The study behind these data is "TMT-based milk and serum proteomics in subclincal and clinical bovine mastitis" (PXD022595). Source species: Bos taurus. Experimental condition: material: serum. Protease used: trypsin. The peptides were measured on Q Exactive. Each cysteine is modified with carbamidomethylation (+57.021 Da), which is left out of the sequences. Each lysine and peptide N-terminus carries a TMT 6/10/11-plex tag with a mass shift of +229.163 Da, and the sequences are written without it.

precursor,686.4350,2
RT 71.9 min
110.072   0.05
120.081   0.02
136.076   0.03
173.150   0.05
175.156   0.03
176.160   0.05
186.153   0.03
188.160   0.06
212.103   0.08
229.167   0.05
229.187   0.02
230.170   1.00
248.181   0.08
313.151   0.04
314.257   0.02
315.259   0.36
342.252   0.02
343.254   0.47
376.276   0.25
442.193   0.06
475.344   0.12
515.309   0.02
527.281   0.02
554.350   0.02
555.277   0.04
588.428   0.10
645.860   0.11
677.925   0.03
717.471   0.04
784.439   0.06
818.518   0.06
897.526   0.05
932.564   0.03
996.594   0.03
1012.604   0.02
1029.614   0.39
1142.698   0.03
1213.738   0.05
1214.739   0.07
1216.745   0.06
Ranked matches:
- LPNTELVK (prob. 99%)
Modifications: only the fixed ones
Chemical formula: C57[13C]8H112N12[15N]2O17
Share of listed intensity explained: 79%
Backbone bonds with an ion: 7 of 7
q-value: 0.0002
From protein: Ovarian and testicular apolipoprotein N (ApoN, Q68RU0)
Residues: 180-187
Protein's organism: Bos taurus
Neutral mass: 1370.855 Da
Order taken from the database: none
Peak annotations: 212.10 is internal PN, 230.17 is whole tag, 313.15 is internal PNT, 315.26 is a1+, 343.25 is b1+, 376.28 is y1+, 442.19 is internal PNTE, 475.34 is y2+, 515.31 is y7++, 554.35 is b3+, 555.28 is internal PNTEL, 588.43 is y3+, 677.93 is precursor-NH3++, 717.47 is y4+, 784.44 is b5+, 818.52 is y5+, 897.53 is b6+, 932.56 is y6+, 996.59 is b7+, 1029.61 is y7+